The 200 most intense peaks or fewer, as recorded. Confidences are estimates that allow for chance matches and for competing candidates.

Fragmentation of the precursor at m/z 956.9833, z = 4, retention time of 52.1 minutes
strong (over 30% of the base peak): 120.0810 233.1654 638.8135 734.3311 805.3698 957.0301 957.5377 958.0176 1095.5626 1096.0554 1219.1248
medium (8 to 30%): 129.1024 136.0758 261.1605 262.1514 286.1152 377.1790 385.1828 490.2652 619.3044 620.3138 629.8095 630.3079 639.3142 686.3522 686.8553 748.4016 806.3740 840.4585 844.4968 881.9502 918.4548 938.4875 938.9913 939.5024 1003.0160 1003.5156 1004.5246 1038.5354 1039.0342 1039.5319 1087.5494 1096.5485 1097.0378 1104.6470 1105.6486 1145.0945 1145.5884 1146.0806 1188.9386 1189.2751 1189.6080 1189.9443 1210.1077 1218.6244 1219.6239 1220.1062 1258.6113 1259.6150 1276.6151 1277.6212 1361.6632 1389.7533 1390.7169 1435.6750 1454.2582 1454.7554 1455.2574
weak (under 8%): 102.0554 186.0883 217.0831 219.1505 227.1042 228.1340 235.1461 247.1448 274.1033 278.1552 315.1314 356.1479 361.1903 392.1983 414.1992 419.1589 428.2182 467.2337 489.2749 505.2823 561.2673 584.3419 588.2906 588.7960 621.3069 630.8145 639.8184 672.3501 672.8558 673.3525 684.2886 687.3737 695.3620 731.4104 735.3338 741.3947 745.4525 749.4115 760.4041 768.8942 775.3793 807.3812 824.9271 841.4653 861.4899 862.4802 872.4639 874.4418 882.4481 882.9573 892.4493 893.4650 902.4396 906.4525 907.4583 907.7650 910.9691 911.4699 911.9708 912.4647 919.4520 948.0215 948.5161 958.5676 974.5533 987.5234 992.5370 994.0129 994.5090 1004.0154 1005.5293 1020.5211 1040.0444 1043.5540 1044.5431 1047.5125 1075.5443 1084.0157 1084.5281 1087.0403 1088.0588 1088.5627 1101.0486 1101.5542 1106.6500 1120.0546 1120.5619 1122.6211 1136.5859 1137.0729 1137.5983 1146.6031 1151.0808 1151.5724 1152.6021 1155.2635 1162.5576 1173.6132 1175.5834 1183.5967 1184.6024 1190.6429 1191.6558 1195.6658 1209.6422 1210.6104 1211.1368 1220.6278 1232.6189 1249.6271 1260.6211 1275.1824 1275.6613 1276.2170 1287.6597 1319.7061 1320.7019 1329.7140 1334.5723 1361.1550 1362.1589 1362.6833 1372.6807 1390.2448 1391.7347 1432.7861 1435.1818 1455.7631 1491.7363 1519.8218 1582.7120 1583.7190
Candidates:
- NGNVVKEVYGDTIFVNAEINESLESELLKDLNMK, high, 90%
Modifications: none | Molecular formula: C167H270N42O58S | Monoisotopic mass: 3823.9190 Da | Bonds covered: 25 of 33 | Order not shown by the fragments: N1-N3, V5-E7, G10-D11, S25-E26, K29-D30, M33-K34
Interpreted peaks: 102.0554 immonium E; 120.0810 immonium F; 129.1024 y1-H2O; 136.0758 immonium Y; 186.0883 internal NA; 217.0831 internal DT; 219.1505 internal FV-CO; 228.1340 internal IN; 233.1654 internal IF-CO; 247.1448 internal FV; 261.1605 internal IF; 274.1033 internal GDT; 278.1552 y2; 286.1152 b3; 315.1314 internal NAE; 361.1903 internal FVN; 385.1828 b4; 392.1983 y3; 414.1992 internal VNAE; 428.2182 internal NAEI; 467.2337 b5-NH3; 505.2823 y4; 588.2906 b11++; 588.7960 b11++ M+1; 629.8095 b12-H2O++; 630.3079 b12-H2O++ M+1; 630.8145 b12-H2O++ M+2; 638.8135 b12++; 639.3142 b12++ M+1; 639.8184 b12++ M+2; 686.3522 b13-H2O++; 686.8553 b13-H2O++ M+1; 695.3620 b13++; 741.3947 b7; 748.4016 y6; 749.4115 y6 M+1; 760.4041 y13++; 768.8942 b14++; 824.9271 y14++; 840.4585 b8; 841.4653 b8 M+1; 861.4899 y7; 881.9502 y15++; 882.4481 y15++ M+1; 882.9573 y15++ M+2; 902.4396 b17-NH3++; 910.9691 b17++; 911.4699 b17++ M+1; 911.9708 b17++ M+2; 912.4647 b17++ M+3; 938.4875 y16++; 938.9913 y16++ M+1; 974.5533 y8; 994.0129 y17-H2O++; 994.5090 y17-H2O++ M+1; 1003.0160 y17++; 1003.5156 b9; 1004.5246 b9 M+1; 1005.5293 b9 M+2; 1038.5354 y18++; 1039.0342 y18++ M+1; 1039.5319 y18++ M+2; 1087.0403 y19-NH3++; 1087.5494 y19-NH3++ M+1; 1088.0588 y19-NH3++ M+2; 1088.5627 y19-NH3++ M+3; 1095.5626 y19++; 1096.0554 y19++ M+1; 1096.5485 y19++ M+2; 1136.5859 y20-NH3++; 1145.0945 y20++; 1145.5884 y20++ M+1; 1146.0806 y20++ M+2; 1173.6132 y10-NH3; 1175.5834 b11; 1190.6429 y10; 1191.6558 y10 M+1; 1209.6422 y21-H2O++; 1210.1077 y21-NH3++; 1210.6104 y21-NH3++ M+1; 1218.6244 y21++; 1219.1248 y21++ M+1; 1219.6239 y21++ M+2; 1258.6113 b12-H2O; 1259.6150 b12-H2O M+1; 1260.6211 b12-H2O M+2; 1275.1824 y22++; 1276.6151 b12; 1277.6212 b12 M+1; 1319.7061 y11; 1320.7019 y11 M+1; 1372.6807 b13-NH3; 1432.7861 y12; 1519.8218 y13

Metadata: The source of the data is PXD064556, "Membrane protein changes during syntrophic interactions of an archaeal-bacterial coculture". The study covers Nitratidesulfovibrio vulgaris str. Hildenborough and Methanococcus maripaludis S2. Sample details: treatment: monoculture; material: whole cells; medium: CCMA medium, anaerobic, 37 °C; time: stationary phase. Digestion protease: trypsin. MS2 spectra: HCD, acquired on Orbitrap Exploris 480.